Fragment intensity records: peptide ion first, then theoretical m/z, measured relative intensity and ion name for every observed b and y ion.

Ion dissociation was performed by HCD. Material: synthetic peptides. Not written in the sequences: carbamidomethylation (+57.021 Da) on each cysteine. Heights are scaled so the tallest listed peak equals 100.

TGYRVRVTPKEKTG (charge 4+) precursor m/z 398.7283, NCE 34
<peaks>
159.076(17) (b2+)
177.087(21) (y2+)
287.168(4) (y8+++)
305.182(17) (y3+)
311.847(10) (b8+++)
330.190(9) (y6++)
367.209(25) (b6++)
372.224(2) (y10+++)
386.896(3) (b10+++)
416.743(20) (b7++)
429.910(5) (b11+++)
430.248(4) (y8++)
434.225(23) (y4+)
467.267(100) (b8++)
472.609(20) (b12+++)
478.241(2) (b4+)
478.612(7) (y12+++)
497.619(21) (y13+++)
506.291(2) (b13+++)
508.298(1) (y9++)
557.833(7) (y10++)
562.320(12) (y5+)
579.841(24) (b10++)
644.362(10) (b11++)
659.372(6) (y6+)
</peaks>

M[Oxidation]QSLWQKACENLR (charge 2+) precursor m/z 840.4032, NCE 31
<peaks>
175.119(32) (y1+)
276.101(65) (b2+)
363.133(28) (b3+)
476.217(34) (b4+)
691.319(26) (y5+)
762.356(87) (y6+)
890.451(91) (y7+)
1018.510(100) (y8+)
1204.589(74) (y9+)
1317.673(54) (y10+)
1404.705(33) (y11+)
</peaks>

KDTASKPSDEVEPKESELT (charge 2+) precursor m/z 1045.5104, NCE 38
<peaks>
120.066(3) (y1+)
233.150(13) (y2+)
244.129(58) (b2+)
345.177(23) (b3+)
416.214(27) (b4+)
449.224(4) (y4+)
503.246(33) (b5+)
631.341(100) (b6+)
706.362(12) (y6+)
803.415(64) (y7+)
930.453(10) (b9+)
932.457(6) (y8+)
1059.495(15) (b10+)
1158.564(15) (b11+)
1287.606(32) (b12+)
1459.680(5) (y13+)
</peaks>